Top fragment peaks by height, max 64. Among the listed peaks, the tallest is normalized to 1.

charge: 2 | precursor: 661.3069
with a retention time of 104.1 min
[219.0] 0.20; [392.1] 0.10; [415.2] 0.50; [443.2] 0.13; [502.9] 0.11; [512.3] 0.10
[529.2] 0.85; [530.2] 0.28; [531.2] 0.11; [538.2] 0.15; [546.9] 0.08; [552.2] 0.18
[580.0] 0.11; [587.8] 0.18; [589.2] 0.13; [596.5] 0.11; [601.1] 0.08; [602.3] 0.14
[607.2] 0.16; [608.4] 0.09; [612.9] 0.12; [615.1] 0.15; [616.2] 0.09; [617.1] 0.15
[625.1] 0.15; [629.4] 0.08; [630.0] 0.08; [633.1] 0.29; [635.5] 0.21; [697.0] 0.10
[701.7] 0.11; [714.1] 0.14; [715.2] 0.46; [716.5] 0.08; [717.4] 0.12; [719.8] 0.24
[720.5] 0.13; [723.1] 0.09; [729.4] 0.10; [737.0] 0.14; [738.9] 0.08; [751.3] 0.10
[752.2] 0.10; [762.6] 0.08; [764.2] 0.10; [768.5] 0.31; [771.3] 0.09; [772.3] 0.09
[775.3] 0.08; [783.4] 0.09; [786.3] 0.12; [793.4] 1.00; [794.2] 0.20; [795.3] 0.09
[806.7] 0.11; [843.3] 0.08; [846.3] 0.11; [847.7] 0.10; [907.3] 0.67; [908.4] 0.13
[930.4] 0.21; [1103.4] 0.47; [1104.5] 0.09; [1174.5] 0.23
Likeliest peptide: DIYSQWNPVAE
How sure: firm, 99%
Not ruled out: none found
Mods: none | Theoretical neutral mass: 1320.5986 Da | Explained intensity: 51% | Backbone bonds with an ion: 7 of 10 | Source protein: Prolyl 3,4-dihydroxylase ofd1 (ofd1, Q11120) | Position in protein: 505-515 | Neutral mass: 1320.599 Da | Stretches of unproven order: D1-Y3, P8-V9
Peaks accounted for:
[219.0] 0.20 y2; [392.1] 0.10 b3; [415.2] 0.50 y4; [443.2] 0.13 unknown; [502.9] 0.11 unknown; [512.3] 0.10 unknown
[529.2] 0.85 y5; [530.2] 0.28 y5 M+1; [531.2] 0.11 unknown; [538.2] 0.15 unknown; [546.9] 0.08 unknown; [552.2] 0.18 unknown
[580.0] 0.11 unknown; [587.8] 0.18 unknown; [589.2] 0.13 b5-18; [596.5] 0.11 unknown; [601.1] 0.08 unknown; [602.3] 0.14 unknown
[607.2] 0.16 b5; [608.4] 0.09 unknown; [612.9] 0.12 unknown; [615.1] 0.15 unknown; [616.2] 0.09 unknown; [617.1] 0.15 unknown
[625.1] 0.15 unknown; [629.4] 0.08 unknown; [630.0] 0.08 unknown; [633.1] 0.29 unknown; [635.5] 0.21 unknown; [697.0] 0.10 unknown
[701.7] 0.11 unknown; [714.1] 0.14 unknown; [715.2] 0.46 y6; [716.5] 0.08 unknown; [717.4] 0.12 unknown; [719.8] 0.24 unknown
[720.5] 0.13 unknown; [723.1] 0.09 unknown; [729.4] 0.10 unknown; [737.0] 0.14 unknown; [738.9] 0.08 unknown; [751.3] 0.10 unknown
[752.2] 0.10 unknown; [762.6] 0.08 unknown; [764.2] 0.10 unknown; [768.5] 0.31 unknown; [771.3] 0.09 unknown; [772.3] 0.09 unknown
[775.3] 0.08 b6-18; [783.4] 0.09 unknown; [786.3] 0.12 unknown; [793.4] 1.00 b6; [794.2] 0.20 b6 M+1; [795.3] 0.09 unknown
[806.7] 0.11 unknown; [843.3] 0.08 y7; [846.3] 0.11 unknown; [847.7] 0.10 unknown; [907.3] 0.67 b7; [908.4] 0.13 b7 M+1
[930.4] 0.21 y8; [1103.4] 0.47 b9; [1104.5] 0.09 b9 M+1; [1174.5] 0.23 b10

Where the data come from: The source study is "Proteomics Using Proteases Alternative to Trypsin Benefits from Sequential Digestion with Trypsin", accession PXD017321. The sample originates from Schizosaccharomyces pombe OY26. The sample: strain: oy26; material: whole cell lysate; extract: in-gel digest with AspN. enzyme=Asp-N. Instrument: LTQ Orbitrap Elite, CID. Fragments were measured at unit resolution, so match them within 0.5 m/z.